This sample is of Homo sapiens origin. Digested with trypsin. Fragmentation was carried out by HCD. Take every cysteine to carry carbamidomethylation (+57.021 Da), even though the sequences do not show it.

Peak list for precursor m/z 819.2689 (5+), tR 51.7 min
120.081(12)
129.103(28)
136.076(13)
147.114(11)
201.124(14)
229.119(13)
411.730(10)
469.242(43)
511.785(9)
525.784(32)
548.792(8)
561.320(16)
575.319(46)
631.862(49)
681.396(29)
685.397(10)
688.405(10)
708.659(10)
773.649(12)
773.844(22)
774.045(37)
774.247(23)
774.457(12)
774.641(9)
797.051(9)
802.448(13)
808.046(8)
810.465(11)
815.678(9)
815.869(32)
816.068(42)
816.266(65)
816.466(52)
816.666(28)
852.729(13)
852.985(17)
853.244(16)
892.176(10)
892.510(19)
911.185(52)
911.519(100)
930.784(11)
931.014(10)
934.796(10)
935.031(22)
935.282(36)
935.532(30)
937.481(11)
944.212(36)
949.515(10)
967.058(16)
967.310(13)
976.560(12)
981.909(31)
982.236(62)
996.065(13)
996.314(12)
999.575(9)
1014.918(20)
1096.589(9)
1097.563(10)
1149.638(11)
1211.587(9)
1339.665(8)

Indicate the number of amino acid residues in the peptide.
36 residues in total.

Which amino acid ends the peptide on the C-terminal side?
Lysine [K].

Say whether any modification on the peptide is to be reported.
Modifications to report: none.

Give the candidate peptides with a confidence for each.
1. LDKSQIHDIVLVGGSTRIPKIQKLLQDFFNGKELNK (prob. 99%)

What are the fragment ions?
120.081 = immonium F, 129.103 = y1-H2O, 147.114 = y1, 201.124 = a2, 229.119 = b2, 411.730 = b7++, 469.242 = b8++, 525.784 = b9++, 548.792 = y9++, 575.319 = b10++, 631.862 = b11++, 681.396 = b12++, 685.397 = b6, 688.405 = y6, 773.649 = y34^5, 773.844 = y34^5 isotope, 774.045 = y34^5 2nd isotope, 774.247 = y34^5 3rd isotope, 802.448 = y7, 810.465 = y20+++, 815.678 = prec-H2O^5, 815.869 = prec-NH3^5, 816.068 = prec-NH3^5 isotope, 816.266 = prec-NH3^5 2nd isotope, 816.466 = prec-NH3^5 3rd isotope, 892.176 = y23+++, 892.510 = y23+++ isotope, 911.185 = y24+++, 911.519 = y24+++ isotope, 937.481 = b8, 944.212 = y25+++, 949.515 = y8, 967.058 = b18++, 981.909 = y26+++, 982.236 = y26+++ isotope, 999.575 = b27+++, 1014.918 = y27+++, 1096.589 = y9, 1149.638 = b10, 1211.587 = y10, 1339.665 = y11